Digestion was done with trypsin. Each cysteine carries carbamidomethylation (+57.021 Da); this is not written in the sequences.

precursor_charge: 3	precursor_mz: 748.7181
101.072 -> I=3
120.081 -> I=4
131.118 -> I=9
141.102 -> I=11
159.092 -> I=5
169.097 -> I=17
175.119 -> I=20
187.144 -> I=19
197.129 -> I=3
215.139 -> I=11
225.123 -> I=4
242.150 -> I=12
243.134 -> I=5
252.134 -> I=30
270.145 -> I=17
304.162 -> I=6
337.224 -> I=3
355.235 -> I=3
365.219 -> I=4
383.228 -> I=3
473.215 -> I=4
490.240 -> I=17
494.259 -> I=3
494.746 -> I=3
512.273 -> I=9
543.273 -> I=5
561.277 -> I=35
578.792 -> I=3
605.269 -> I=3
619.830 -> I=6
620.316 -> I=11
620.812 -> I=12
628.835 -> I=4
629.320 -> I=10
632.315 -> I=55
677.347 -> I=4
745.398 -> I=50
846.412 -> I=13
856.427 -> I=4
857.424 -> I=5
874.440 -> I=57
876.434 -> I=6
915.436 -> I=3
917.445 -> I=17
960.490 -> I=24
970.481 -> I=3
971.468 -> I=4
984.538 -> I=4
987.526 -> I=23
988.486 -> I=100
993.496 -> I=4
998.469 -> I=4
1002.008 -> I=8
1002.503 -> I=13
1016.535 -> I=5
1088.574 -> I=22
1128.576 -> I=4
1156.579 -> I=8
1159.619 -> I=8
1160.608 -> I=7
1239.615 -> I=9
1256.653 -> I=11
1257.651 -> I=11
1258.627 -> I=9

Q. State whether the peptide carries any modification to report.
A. No, there is none to report.

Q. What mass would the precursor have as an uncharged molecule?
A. A neutral mass of 2243.132 Da follows from (m/z − 1.00728) × 3.

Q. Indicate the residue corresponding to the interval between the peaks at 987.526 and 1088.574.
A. The gap comes to 101.048. The residue that fits is threonine (T), residue mass 101.048.

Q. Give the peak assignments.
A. 175.119 = y1+ | 304.162 = y2+ | 490.240 = y3+ | 561.277 = y4+ | 632.315 = y5+ | 745.398 = y6+ | 874.440 = y7+ | 987.526 = y8+ | 1088.574 = y9+ | 1159.619 = y10+ | 1256.653 = y11+ | 628.835 = y11++ | 1002.008 = y18++ | 242.150 = b2+ | 846.412 = b7+ | 917.445 = b8+ | 988.486 = b9+ | 494.746 = b9++ | 543.273 = b10++ | 1156.579 = b11+ | 578.792 = b11++ | 629.320 = b12++ | 473.215 = y3-NH3+ | 856.427 = y7-H2O+ | 857.424 = y7-NH3+ | 619.830 = y11-H2O++ | 993.496 = y18-NH3++ | 225.123 = b2-NH3+ | 970.481 = b9-H2O+ | 971.468 = b9-NH3+ | 1239.615 = b12-H2O+ | 620.316 = b12-H2O++ | 677.347 = b13-NH3++ | 960.490 = a9+ | 1128.576 = a11+ | 141.102 = int. AP-CO | 169.097 = int. AP | 187.144 = int. TL-CO | 197.129 = int. TL-H2O | 215.139 = int. TL | 243.134 = int. LE | 252.134 = int. PAT-H2O | 270.145 = int. PAT | 383.228 = int. PATL | 512.273 = int. PATLE | 101.072 = imm. Q | 120.081 = imm. F | 159.092 = imm. W | 620.812 = b12-H2O++ M+1 | 1002.503 = y18++ M+1 | 1257.651 = y11+ M+1

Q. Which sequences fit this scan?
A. {"LQFGREDAAPATLELAAWER": "very high"}